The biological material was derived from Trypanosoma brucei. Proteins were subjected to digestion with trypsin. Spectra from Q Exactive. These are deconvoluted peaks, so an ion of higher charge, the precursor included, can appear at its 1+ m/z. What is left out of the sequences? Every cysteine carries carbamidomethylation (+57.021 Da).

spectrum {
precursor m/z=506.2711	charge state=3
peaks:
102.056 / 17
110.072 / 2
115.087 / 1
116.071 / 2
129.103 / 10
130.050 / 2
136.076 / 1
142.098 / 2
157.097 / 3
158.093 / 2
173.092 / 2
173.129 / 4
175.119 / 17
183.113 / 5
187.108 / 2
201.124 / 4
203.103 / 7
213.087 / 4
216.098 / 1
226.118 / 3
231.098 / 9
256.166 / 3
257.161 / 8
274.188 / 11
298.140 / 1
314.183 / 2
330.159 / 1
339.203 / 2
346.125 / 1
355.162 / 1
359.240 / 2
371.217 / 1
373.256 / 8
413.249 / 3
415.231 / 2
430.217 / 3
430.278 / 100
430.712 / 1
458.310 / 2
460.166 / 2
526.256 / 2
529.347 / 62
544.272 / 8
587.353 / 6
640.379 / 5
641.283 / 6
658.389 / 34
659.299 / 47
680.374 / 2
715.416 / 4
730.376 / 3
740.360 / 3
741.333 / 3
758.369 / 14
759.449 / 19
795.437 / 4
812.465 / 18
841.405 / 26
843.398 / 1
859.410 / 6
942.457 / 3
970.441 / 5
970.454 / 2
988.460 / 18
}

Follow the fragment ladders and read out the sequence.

The precursor is at m/z 506.2711, its charge is 3+, and its neutral mass is 1515.791 Da.

y series, read from the C-terminus, starting from water plus a proton (19.018):
y1 175.119: +156.101 = R
y2 274.188: +99.069 = V
y3 373.256: +99.068 = V
y4 430.278: +57.022 = G
y5 529.347: +99.069 = V
y6 658.389: +129.042 = E
Last y -> MH+ (whole peptide): 858.41 = unidentified residues

b ions read from the N-terminal end; the starting point is a proton (1.007):
b(n) 314.183: +313.176 = unidentified residues
b(n) 415.231: +101.048 = T
b(n) 544.272: +129.041 = E
b(n) 659.299: +115.027 = D
b(n) 758.369: +99.070 = V
b(n) 859.410: +101.041 = T
b(n) 988.460: +129.050 = E

These steps get as far as [gap 313.176]TEDVTEVGVVR, leaving the gaps open.

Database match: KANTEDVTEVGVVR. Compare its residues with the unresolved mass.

313.176: KAN, 313.175 by calculation
Its calculated mass is 1515.789 Da, and the precursor gives 1515.791.

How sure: 99%
Matched peaks:
mz,ion
102.056,imm(E)
129.103,int. VG-CO
157.097,int. VG
158.093,y1-NH3
173.129,int. VT-CO
175.119,y1
183.113,b2-NH3
201.124,int. VT
203.103,int. TE-CO
213.087,int. TE-H2O
216.098,int. NT
231.098,int. TE
256.166,int. VGV
257.161,y2-NH3
274.188,y2
314.183,b3
346.125,int. TED
371.217,y7-H2O++
373.256,y3
413.249,y4-NH3
415.231,b4
430.278,y4
460.166,int. NTED
529.347,y5
544.272,b5
640.379,y6-H2O
658.389,y6
659.299,b6
730.376,a7
740.360,b7-H2O
758.369,b7
841.405,b8-H2O
859.410,b8
970.454,b9-H2O
988.460,b9